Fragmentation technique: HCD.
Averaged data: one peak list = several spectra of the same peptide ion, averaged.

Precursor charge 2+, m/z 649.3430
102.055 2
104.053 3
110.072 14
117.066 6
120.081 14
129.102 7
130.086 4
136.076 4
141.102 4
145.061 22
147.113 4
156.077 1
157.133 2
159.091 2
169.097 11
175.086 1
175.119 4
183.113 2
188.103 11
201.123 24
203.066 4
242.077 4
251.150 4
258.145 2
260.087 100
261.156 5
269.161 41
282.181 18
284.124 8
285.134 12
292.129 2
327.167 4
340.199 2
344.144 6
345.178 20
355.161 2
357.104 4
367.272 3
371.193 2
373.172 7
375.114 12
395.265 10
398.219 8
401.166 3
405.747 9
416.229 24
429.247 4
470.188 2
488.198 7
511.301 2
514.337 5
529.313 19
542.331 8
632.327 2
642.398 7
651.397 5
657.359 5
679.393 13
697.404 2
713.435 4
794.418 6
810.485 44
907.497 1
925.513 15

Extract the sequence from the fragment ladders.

The precursor ion (m/z 649.3430, charge 2+) has a neutral mass of 1296.671 Da.

y ladder as read from the C-terminus, with water plus a proton (19.018) as the base:
y2 269.161: +250.143 = possibly H + L/I (order not shown)
y3 416.229: +147.068 = F
y4 529.313: +113.084 = L/I
y5 642.398: +113.085 = L/I
y6 713.435: +71.037 = A
y7 810.485: +97.050 = P
y8 925.513: +115.028 = D
Delta mass, final y ion to intact peptide (MH+): 372.17 = possibly W + W

Take a proton (1.007) as the start and read the b series from the N-terminus:
b2 145.061: +144.054 = possibly G + S (order not shown)
b3 260.087: +115.026 = D
b4 373.172: +113.085 = L/I
b5 488.198: +115.026 = D

These steps get as far as (144.054 Da)DLDPALLF(250.143 Da), leaving the gaps open. L stands for leucine or isoleucine, which have the same mass.

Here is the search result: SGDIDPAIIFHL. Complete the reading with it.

Gap 144.054 -> SG (144.053)
Gap 250.143 -> HL (250.143)
Its calculated mass is 1296.671 Da, and the precursor gives 1296.671.

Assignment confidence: 99%
Identified fragments:
269.161 y2
416.229 y3
529.313 y4
642.398 y5
713.435 y6
810.485 y7
405.747 y7^2+
925.513 y8
145.061 b2
260.087 b3
373.172 b4
488.198 b5
251.150 y2-H2O
398.219 y3-H2O
511.301 y4-H2O
907.497 y8-H2O
242.077 b3-H2O
355.161 b4-H2O
470.188 b5-H2O
117.066 a2
345.178 a4
141.102 internal PA-CO
169.097 internal PA
261.156 internal IF
282.181 internal PAI
284.124 internal DPA
285.134 internal FH
344.144 internal DID
395.265 internal PAII
401.166 internal GDID
542.331 internal PAIIF
679.393 internal PAIIFH
110.072 imm. H
120.081 imm. F